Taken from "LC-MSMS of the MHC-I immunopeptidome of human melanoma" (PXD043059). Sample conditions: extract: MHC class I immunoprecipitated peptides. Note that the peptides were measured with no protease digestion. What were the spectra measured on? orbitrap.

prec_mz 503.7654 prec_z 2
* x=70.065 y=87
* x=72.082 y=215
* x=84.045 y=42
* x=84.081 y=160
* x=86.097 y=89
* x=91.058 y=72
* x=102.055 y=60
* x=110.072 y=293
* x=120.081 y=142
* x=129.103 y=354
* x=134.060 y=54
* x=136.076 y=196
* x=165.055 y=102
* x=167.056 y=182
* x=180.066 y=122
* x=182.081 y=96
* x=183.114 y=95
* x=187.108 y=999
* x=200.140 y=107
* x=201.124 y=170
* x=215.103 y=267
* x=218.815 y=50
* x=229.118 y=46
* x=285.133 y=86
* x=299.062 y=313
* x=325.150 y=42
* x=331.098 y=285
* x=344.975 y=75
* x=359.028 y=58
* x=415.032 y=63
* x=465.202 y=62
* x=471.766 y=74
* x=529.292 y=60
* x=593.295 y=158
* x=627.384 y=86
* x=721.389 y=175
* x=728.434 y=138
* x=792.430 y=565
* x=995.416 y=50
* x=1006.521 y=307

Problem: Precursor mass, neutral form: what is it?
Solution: It comes to 1005.516 Da, via (m/z − 1.00728) × 2.

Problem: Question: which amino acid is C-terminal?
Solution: M, that is, methionine.

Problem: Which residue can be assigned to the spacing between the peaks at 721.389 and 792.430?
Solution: A difference of 71.041 is observed; it matches alanine (A), residue mass 71.037.

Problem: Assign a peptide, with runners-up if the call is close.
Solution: DVAKKLGEM(ox), probability 99%

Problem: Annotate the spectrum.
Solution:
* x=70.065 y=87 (?)
* x=72.082 y=215 (V immonium)
* x=84.045 y=42 (E-18 immonium)
* x=84.081 y=160 (K-17 immonium)
* x=86.097 y=89 (L/I immonium)
* x=91.058 y=72 (?)
* x=102.055 y=60 (E immonium)
* x=110.072 y=293 (?)
* x=120.081 y=142 (?)
* x=129.103 y=354 (?)
* x=134.060 y=54 (?)
* x=136.076 y=196 (?)
* x=165.055 y=102 (?)
* x=167.056 y=182 (?)
* x=180.066 y=122 (?)
* x=182.081 y=96 (?)
* x=183.114 y=95 (?)
* x=187.108 y=999 (a2)
* x=200.140 y=107 (?)
* x=201.124 y=170 (?)
* x=215.103 y=267 (b2)
* x=218.815 y=50 (?)
* x=229.118 y=46 (?)
* x=285.133 y=86 (?)
* x=299.062 y=313 (?)
* x=325.150 y=42 (?)
* x=331.098 y=285 (?)
* x=344.975 y=75 (?)
* x=359.028 y=58 (?)
* x=415.032 y=63 (?)
* x=465.202 y=62 (y4)
* x=471.766 y=74 (precursor-64^2)
* x=529.292 y=60 (?)
* x=593.295 y=158 (y5)
* x=627.384 y=86 (?)
* x=721.389 y=175 (y6)
* x=728.434 y=138 (y7-64)
* x=792.430 y=565 (y7)
* x=995.416 y=50 (?)
* x=1006.521 y=307 (precursor)

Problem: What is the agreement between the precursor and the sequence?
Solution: Since the calculated m/z is 503.7655, the error works out to -0.2 ppm.